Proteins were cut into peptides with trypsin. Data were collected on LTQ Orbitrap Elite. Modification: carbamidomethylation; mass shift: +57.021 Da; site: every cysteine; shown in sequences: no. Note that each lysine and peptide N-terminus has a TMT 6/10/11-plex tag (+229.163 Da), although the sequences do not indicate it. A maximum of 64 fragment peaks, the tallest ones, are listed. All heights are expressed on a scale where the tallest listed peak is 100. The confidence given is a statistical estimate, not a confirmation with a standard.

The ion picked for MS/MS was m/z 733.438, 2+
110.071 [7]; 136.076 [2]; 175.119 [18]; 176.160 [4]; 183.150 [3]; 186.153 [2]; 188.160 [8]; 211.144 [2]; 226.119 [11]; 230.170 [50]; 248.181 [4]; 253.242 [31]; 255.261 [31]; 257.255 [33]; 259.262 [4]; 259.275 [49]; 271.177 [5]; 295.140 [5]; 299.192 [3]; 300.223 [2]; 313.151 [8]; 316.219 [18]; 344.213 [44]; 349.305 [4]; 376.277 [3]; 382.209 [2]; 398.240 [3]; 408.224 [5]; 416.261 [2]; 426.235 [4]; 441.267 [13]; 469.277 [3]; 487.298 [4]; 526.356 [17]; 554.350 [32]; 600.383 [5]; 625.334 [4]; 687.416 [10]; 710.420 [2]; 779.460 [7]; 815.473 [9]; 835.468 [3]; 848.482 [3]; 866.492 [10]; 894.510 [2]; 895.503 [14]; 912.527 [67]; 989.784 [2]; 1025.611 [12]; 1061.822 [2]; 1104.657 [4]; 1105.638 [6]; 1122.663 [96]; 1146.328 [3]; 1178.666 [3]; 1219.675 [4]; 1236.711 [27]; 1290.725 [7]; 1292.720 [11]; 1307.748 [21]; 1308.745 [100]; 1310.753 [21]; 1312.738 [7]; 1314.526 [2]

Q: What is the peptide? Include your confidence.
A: NPLPQSLAGAIR (near certain)

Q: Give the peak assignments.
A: 1122.66 [y11], 912.53 [y9], 230.17 [whole tag], 344.21 [b1], 554.35 [b3], 316.22 [a1], 175.12 [y1], 526.36 [a3], 895.50 [y9-NH3], 441.27 [b2], 1025.61 [y10], 226.12 [int(PQ)], 687.42 [y7], 866.49 [b6], 815.47 [y8], 313.15 [int(PQS)], 779.46 [b5], 1105.64 [y11-NH3], 271.18 [y2-NH3], 295.14 [int(PQS-H2O)], 600.38 [y6], 426.24 [int(LPQS)], 1104.66 [y11-H2O], 487.30 [y5], 848.48 [b6-H2O], 1178.67 [b10], 183.15 [int(PL-CO)], 894.51 [y9-H2O], 416.26 [y4], 211.14 [int(PL)]